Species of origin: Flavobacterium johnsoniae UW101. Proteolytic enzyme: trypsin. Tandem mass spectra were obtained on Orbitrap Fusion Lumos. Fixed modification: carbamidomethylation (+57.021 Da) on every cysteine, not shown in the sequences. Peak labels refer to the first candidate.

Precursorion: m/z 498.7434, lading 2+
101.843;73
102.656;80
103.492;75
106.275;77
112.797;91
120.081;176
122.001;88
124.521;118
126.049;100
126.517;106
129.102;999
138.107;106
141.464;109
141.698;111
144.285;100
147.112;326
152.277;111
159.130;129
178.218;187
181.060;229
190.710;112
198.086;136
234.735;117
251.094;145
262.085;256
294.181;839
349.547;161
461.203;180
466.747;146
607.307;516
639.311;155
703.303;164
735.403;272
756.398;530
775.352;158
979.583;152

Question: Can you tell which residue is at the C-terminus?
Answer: Lysine (K).

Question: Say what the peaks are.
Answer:
147.112,y1 +K
294.181,y2 +F
607.307,y5 +PTD
735.403,y6 +K
262.085,b2 +NM(+15.99)
703.303,b6
129.102,y1-H2O
198.086,b2-CH4SO
639.311,b6-CH4SO
466.747,p-CH4SO(2+)
461.203,int(PTDF)
120.081,immonium F

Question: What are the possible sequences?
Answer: NM(+15.99)KPTDFK [almost certain, 99%]

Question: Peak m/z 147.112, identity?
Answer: mz=147.112; ion=y1; description=the last residue (K), charge 1+